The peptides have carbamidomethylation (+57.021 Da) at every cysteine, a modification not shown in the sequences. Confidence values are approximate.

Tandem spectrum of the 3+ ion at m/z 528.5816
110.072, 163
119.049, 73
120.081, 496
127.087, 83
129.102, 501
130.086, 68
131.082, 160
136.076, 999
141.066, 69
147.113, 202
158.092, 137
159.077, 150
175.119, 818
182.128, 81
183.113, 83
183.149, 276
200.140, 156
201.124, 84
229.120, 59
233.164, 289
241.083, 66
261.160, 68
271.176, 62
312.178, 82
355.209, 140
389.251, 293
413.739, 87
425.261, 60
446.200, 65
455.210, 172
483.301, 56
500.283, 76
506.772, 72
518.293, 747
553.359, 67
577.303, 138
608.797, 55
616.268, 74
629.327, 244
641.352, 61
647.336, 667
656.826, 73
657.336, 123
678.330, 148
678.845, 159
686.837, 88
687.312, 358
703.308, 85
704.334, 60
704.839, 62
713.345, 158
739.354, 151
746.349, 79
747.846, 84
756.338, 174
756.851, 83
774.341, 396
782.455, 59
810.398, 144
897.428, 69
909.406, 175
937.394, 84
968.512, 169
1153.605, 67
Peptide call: ASQREDSYEETIR [very strong]
Explained intensity: 55%
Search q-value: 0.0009
Protein match: Tropomyosin (DPMN_114642, A0A9D4QRY0)
Protein positions: 214-226
Precursor neutral mass: 1582.723 Da
Specificity: one end was not made by the enzyme
Peak annotations: y1 = 175.119, y3 = 389.251, y4 = 518.293, y5 = 647.336, y6 = 810.398, y7 = 897.428, y11^2+ = 713.345, y12^2+ = 756.851, b2 = 159.077, b6 = 687.312, b7 = 774.341, b8 = 937.394, y1-17 = 158.092, y2-17 = 271.176, y4-18 = 500.283, y5-18 = 629.327, y11-18^2+ = 704.334, y12-18^2+ = 747.846, b2-18 = 141.066, b7-18 = 756.338, a2 = 131.082, a8 = 909.406, imm. Y = 136.076, y11-18^2+ iso1 = 704.839

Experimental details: The sample derives from Dreissena polymorpha. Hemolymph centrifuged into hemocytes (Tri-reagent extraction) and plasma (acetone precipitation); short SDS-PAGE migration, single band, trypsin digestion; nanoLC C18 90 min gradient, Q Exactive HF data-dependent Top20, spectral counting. The peptides come from proteins digested with trypsin. The mass spectrometer was Q Exactive HF.